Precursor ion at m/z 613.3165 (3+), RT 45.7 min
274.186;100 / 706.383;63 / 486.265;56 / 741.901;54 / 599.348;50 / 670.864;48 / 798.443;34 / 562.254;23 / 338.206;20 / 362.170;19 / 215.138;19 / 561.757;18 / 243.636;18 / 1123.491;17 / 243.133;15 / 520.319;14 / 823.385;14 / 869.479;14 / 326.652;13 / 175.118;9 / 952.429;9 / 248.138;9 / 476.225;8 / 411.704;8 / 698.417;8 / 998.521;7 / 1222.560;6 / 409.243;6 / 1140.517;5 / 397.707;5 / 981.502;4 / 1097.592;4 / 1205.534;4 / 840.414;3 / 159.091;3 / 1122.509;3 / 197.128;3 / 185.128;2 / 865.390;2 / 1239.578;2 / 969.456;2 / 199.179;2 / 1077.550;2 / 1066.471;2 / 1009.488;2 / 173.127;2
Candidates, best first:
1. QFWAHAVENGVLPDVR, almost certain, 99%
PTMs: none
Elemental formula: C84H124N24O23
Intensity explained: 59%
Cleavages seen: 8 of 15
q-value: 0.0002
Taxon: Mycolicibacterium smegmatis
Neutral mass: 1836.928 Da
Stretches of unproven order: Q1-A6, N9-G10, P13-D14
Labelled peaks:
274.186;100 [y2] / 706.383;63 [unassigned] / 486.265;56 [y4] / 741.901;54 [unassigned] / 599.348;50 [y5] / 670.864;48 [unassigned] / 798.443;34 [unassigned] / 562.254;23 [b10-NH3(2+)] / 338.206;20 [unassigned] / 362.170;19 [b6-H2O(2+)] / 215.138;19 [unassigned] / 561.757;18 [b10-H2O(2+)] / 243.636;18 [y4(2+)] / 1123.491;17 [b10-NH3] / 243.133;15 [unassigned] / 520.319;14 [unassigned] / 823.385;14 [b7-NH3] / 869.479;14 [y8] / 326.652;13 [b5-H2O(2+)] / 175.118;9 [y1] / 952.429;9 [b8-NH3] / 248.138;9 [a2] / 476.225;8 [b8-H2O(2+)] / 411.704;8 [b7-H2O(2+)] / 698.417;8 [y6] / 998.521;7 [y9] / 1222.560;6 [b11-NH3] / 409.243;6 [unassigned] / 1140.517;5 [b10] / 397.707;5 [unassigned] / 981.502;4 [y9-NH3] / 1097.592;4 [y10] / 1205.534;4 [unassigned] / 840.414;3 [b7] / 159.091;3 [immonium W] / 1122.509;3 [b10-H2O] / 197.128;3 [unassigned] / 185.128;2 [unassigned] / 865.390;2 [unassigned] / 1239.578;2 [b11] / 969.456;2 [b8] / 199.179;2 [unassigned] / 1077.550;2 [unassigned] / 1066.471;2 [b9-NH3] / 1009.488;2 [unassigned] / 173.127;2 [unassigned]

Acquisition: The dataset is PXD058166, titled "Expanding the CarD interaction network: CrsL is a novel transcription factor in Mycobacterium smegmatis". Origin (species): Mycolicibacterium smegmatis. The sample: material: cells; genotype: CarD-FLAG; treatment: anhydrotetracycline induction; dose: 1 ng/mL anhydrotetracycline; time: stationary phase (24 h); medium: Middlebrook 7H9 with 0.2% glycerol and 0.05% Tween 80; extract: anti-FLAG immunoprecipitation eluate. Protein cleavage by trypsin. Measured on Orbitrap Fusion Lumos (HCD).